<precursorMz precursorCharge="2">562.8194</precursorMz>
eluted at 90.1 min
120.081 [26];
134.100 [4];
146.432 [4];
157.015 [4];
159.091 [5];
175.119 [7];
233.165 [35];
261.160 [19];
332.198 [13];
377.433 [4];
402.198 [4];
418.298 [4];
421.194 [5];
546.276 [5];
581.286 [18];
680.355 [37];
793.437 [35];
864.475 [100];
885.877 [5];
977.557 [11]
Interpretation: FLALVC[Carbamidomethyl]FVR
Match probability: 0.99
Other possibilities: nothing close
PTMs: carbamidomethylation on C6
Formula: C54H85N13O11S
Theoretical neutral mass: 1123.6212 Da
Matched intensity: 87%
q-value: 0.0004
Source protein: Ras-related GTP-binding protein (Rragd, A0A9K3Y831)
Location: 334-342
Order taken from the database: C6-V8
Ions assigned:
  120.081 imm F
  175.119 y1
  233.165 a2
  261.160 b2
  332.198 b3
  581.286 y4
  680.355 y5
  793.437 y6
  864.475 y7
  977.557 y8

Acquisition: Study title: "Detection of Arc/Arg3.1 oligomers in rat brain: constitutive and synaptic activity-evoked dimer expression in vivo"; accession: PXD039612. Taxonomy: Rattus norvegicus. The study asks whether Arc/Arg3.1 forms oligomers in mammalian brain, using in situ crosslinking, Arc immunoprecipitation and SDS-PAGE. Gel bands matching Arc monomer, dimer or oligomer sizes were excised and analysed by LC-MS/MS to confirm Arc in them. Dentate gyrus tissue after LTP induction in rats was compared with contralateral control tissue by immunoblotting. The protease here was trypsin. How were the spectra acquired? On Orbitrap Exploris 480, using HCD.